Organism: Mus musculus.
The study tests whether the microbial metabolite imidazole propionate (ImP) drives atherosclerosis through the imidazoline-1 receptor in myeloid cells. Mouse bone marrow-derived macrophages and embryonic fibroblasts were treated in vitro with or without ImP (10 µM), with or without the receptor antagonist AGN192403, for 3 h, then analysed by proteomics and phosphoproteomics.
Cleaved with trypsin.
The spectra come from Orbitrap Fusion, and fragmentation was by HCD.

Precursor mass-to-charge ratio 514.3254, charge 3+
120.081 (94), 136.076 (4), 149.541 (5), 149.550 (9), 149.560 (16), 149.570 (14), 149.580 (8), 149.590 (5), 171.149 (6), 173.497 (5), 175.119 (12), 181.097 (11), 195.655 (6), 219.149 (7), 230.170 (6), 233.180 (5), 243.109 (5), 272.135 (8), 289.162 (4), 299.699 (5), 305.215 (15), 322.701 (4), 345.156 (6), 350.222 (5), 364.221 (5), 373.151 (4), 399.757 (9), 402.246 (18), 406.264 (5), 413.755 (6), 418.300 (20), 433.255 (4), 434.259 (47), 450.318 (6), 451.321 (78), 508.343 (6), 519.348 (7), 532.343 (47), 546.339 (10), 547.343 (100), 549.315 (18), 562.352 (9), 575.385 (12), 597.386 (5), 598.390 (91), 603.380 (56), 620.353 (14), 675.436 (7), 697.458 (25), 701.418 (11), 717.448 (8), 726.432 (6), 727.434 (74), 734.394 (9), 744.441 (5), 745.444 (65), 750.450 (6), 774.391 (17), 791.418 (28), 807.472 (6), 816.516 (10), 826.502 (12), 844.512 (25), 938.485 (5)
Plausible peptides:
1. [TMTpro]-ELPTVVFK[TMTpro] | 99%
Modifications: a TMTpro tag on the N-terminus and a TMTpro tag on K8; Calculated monoisotopic mass: 1539.9522 Da; Error: +1.4 ppm; Bond coverage: 6 of 7; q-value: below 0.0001; Protein: Guanine nucleotide-binding protein-like 3 (Gnl3, Q8CI11); Location: 196-203; Species: Mus musculus; Order not shown by the fragments: P3-T4
Explained peaks: F immonium = 120.081 | y2++ = 299.699 | tag ion = 305.215 | a1+ = 406.264 | b1+ = 434.259 | y1+ = 451.321 | a2+ = 519.348 | b2+ = 547.343 | y2+ = 598.390 | y3+ = 697.458 | a4+ = 717.448 | b4-H2O+ = 727.434 | b4+ = 745.444 | a5+ = 816.516 | b5-H2O+ = 826.502 | b5+ = 844.512